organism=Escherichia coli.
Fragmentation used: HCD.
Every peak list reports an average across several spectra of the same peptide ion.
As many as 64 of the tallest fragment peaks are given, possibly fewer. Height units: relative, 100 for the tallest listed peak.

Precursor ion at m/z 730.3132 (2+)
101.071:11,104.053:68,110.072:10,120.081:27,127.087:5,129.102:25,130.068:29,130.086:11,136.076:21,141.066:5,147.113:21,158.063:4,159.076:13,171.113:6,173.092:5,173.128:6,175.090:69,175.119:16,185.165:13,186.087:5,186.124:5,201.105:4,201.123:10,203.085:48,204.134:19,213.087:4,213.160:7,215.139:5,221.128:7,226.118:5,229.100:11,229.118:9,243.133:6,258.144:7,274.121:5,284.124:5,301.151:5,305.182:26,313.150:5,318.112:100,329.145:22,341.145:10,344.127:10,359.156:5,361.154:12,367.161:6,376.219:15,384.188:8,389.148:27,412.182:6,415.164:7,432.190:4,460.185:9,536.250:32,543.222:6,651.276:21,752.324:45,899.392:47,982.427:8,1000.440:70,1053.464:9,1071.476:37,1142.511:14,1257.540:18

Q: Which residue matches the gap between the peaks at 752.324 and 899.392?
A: They sit 147.068 apart, and that matches phenylalanine (F) (residue mass 147.068).

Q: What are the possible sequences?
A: MADAATFTDC[Carbamidomethyl]ATGK
Estimated confidence: 99%
Close rivals: -

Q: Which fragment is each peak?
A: 318.112 [b3], 1000.440 [y9], 175.090 [a2], 104.053 [immonium M], 203.085 [b2], 899.392 [y8], 752.324 [y7], 1071.476 [y10], 536.250 [y5], 120.081 [immonium F], 389.148 [b4], 305.182 [y3], 129.102 [y1-H2O], 329.145 [int. ADAA], 651.276 [y6], 147.113 [y1], 204.134 [y2], 1257.540 [y12], 376.219 [y4], 1142.511 [y11], 159.076 [int. TG], 361.154 [a4], 130.086 [y1-NH3], 460.185 [b5], 1053.464 [y10-H2O], 982.427 [y9-H2O], 543.222 [b6-H2O], 186.124 [y2-H2O], 173.092 [int. AT], 141.066 [int. TG-H2O], 359.156 [int. DAAT], 432.190 [a5]

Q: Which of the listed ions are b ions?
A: b2, b3, b4 and b5.

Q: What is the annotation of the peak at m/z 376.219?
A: mz=376.219; ion=y4; description=the last 4 residues (ATGK), charge 1+

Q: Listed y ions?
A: y1, y2, y3, y4, y5, y6, y7, y8, y9, y10, y11 and y12.